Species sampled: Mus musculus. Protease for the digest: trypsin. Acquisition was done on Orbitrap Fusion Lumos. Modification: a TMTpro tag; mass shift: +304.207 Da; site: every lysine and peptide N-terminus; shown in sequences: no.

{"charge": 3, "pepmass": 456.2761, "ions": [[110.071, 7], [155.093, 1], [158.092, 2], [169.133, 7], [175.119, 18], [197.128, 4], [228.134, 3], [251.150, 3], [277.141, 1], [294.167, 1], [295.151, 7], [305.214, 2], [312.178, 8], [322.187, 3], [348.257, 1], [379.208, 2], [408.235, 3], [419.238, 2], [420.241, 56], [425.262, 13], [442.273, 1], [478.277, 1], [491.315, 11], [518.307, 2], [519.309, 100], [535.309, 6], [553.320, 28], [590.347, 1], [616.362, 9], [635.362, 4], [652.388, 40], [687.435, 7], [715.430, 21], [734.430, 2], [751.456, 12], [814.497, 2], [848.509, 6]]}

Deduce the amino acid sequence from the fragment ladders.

The neutral mass calculated from the precursor m/z 456.2761 and charge 3+ is 1365.806 Da.

The y ladder begins at 19.018 (water plus a proton) and is read from the C-terminus:
y1 175.119: +156.101 = R
y2 312.178: +137.059 = H
y3 425.262: +113.084 = L/I
y4 553.320: +128.058 = Q
y5 652.388: +99.068 = V
y6 751.456: +99.068 = V
y7 848.509: +97.053 = P
MH+ - last y ion: 518.30 = maybe D + V, after taking off the terminal +304.21; order not shown

b series read N-terminus first; origin at a proton (1.007):
b1 420.241: +419.234 = D with the terminal +304.21
b2 519.309: +99.068 = V
b3 616.362: +97.053 = P
b4 715.430: +99.068 = V
b5 814.497: +99.067 = V

This spectrum was matched to DVPVVQLHR, which has a computed mass of 1365.805 Da. The mass differences alone cannot distinguish L from I.

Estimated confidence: 99%
Peak assignments: y1 (175.119) | y2 (312.178) | y3 (425.262) | y4 (553.320) | y5 (652.388) | y6 (751.456) | y7 (848.509) | b1 (420.241) | b2 (519.309) | b3 (616.362) | b4 (715.430) | b5 (814.497) | y1-NH3 (158.092) | y2-H2O (294.167) | y2-NH3 (295.151) | y3-NH3 (408.235) | y4-H2O (535.309) | y5-NH3 (635.362) | y6-NH3 (734.430) | a2 (491.315) | a4 (687.435) | internal VP-CO (169.133) | internal VP (197.128) | internal VQ (228.134) | internal LH (251.150) | internal QLH (379.208) | internal VQLH (478.277) | immonium H (110.071) | cleaved tag (305.214)